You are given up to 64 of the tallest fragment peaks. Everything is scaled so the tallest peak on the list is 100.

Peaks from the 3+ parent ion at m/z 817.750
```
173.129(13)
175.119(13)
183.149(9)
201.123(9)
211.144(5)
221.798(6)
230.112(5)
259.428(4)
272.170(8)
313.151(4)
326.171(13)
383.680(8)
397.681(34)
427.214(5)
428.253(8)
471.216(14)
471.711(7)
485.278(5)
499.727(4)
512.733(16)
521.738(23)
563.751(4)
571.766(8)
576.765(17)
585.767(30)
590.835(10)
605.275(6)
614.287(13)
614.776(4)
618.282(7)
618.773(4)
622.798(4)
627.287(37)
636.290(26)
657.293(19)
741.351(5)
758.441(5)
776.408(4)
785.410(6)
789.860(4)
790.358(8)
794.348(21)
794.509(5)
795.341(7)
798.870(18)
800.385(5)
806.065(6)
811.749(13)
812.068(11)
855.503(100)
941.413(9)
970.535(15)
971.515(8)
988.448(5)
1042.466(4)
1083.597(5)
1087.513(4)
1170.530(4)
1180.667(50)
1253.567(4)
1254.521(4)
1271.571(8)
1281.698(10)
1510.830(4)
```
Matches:
#1 RGEQADHFTQTPLDPGSQVLVR	99%
PTMs: none; Share of listed intensity explained: 77%; Backbone bonds with an ion: 11 of 21; Source protein: Alanyl-tRNA editing protein Aarsd1 (AARSD1, Q9BTE6); Position in protein: 75-96; Order not shown by the fragments: R1-D6, G16-V21
Ions assigned:
| m/z | ion |
|---|---|
| 175.119 | y1+ |
| 183.149 | int(PL-CO) |
| 211.144 | int(PL) |
| 230.112 | int(TQ) |
| 326.171 | int(PLD) |
| 397.681 | b7++ |
| 428.253 | y8++ |
| 471.216 | b8++ |
| 512.733 | b9-H2O++ |
| 521.738 | b9++ |
| 576.765 | b10-H2O++ |
| 585.767 | b10++ |
| 590.835 | y11++ |
| 627.287 | b11-H2O++ |
| 636.290 | b11++ |
| 657.293 | b6+ |
| 741.351 | b13++ |
| 758.441 | y7+ |
| 789.860 | b14-H2O++ |
| 790.358 | b14-NH3++ |
| 794.348 | b7+ |
| 798.870 | b14++ |
| 811.749 | parent-H2O+++ |
| 812.068 | parent-NH3+++ |
| 855.503 | y8+ |
| 941.413 | b8+ |
| 970.535 | y9+ |
| 1042.466 | b9+ |
| 1083.597 | y10+ |
| 1170.530 | b10+ |
| 1180.667 | y11+ |
| 1253.567 | b11-H2O+ |
| 1271.571 | b11+ |
| 1281.698 | y12+ |
| 1510.830 | y14+ |

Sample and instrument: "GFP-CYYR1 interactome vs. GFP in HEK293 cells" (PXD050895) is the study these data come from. Species: Homo sapiens. Sample conditions: strain: HEK293; material: cell lysate; extract: GFP-Trap affinity pull-down. Proteolysis was carried out with trypsin. Fragmentation: HCD; instrument: Q Exactive HF-X.